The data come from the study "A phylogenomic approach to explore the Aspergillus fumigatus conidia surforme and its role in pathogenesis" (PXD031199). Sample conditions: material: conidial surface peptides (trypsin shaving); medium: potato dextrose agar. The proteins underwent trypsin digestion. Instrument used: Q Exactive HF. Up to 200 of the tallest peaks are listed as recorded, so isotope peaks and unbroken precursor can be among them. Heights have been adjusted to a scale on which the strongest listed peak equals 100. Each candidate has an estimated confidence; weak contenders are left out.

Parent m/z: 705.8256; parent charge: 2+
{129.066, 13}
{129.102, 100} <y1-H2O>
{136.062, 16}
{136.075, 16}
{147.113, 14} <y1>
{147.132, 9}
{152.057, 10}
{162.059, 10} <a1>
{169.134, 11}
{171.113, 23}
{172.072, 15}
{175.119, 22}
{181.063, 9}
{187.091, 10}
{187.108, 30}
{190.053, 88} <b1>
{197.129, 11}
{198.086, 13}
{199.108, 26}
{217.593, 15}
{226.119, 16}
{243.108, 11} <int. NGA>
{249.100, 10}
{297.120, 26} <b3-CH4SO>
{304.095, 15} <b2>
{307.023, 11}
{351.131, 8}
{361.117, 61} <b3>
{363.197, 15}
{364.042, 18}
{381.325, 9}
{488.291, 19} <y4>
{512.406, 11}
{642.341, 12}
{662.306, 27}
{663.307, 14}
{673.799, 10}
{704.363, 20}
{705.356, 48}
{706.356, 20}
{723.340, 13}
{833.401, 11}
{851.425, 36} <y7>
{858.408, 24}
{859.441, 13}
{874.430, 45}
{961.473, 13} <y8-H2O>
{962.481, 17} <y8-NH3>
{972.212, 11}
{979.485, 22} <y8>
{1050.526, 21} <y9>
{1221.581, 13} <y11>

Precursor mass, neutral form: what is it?
The value is 1409.637 Da, the product of (m/z − 1.00728) and 2.

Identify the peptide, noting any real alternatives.
(ac)-M(ox)NGAQFTDRANK
Reliability: 0.99

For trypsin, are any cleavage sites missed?
Missed after R9; count 1.

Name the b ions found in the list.
b1, b2 and b3.

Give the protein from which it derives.
Heat shock protein hsp98 (AnigIFM63604_003225, A0A254U4B0, Aspergillus niger), residues 1 to 12; number of other genes with the same peptide: 7.